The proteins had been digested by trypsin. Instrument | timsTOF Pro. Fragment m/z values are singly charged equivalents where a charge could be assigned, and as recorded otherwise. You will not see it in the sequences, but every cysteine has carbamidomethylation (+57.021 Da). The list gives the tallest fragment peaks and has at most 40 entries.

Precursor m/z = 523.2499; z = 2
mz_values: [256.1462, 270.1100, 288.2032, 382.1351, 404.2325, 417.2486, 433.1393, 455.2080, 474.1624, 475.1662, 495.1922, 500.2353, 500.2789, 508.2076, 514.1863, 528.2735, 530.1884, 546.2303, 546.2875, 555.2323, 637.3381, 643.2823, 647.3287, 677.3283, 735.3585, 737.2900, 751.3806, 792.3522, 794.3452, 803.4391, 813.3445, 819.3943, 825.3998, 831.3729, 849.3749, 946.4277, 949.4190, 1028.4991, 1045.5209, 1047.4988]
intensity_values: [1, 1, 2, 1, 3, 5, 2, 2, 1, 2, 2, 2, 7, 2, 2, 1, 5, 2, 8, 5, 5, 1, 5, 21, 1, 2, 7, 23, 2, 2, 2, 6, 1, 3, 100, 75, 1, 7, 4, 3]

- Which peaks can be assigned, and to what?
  {"internal-PGD": 270.1100, "y3": 417.2486, "internal-GDME": 433.1393, "y4-H2O": 528.2735, "internal-PGDME": 530.1884, "y4": 546.2875, "y5": 677.3283, "y6": 792.3522, "y7-H2O": 831.3729, "y7": 849.3749, "y8": 946.4277}

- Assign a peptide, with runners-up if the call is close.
    VPGDMEIER, probability 99%

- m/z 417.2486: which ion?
  The ion y3 gives the peak at m/z 417.2486; it corresponds to the last 3 residues (IER), charge 1+.

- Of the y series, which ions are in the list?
  y3, y4, y5, y6, y7 and y8.

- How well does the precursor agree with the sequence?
  Calculation gives m/z 523.2528, hence an error of -5.5 ppm.

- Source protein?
  Cytoglobin (Cygb, Q9CX80), residues 4 to 12.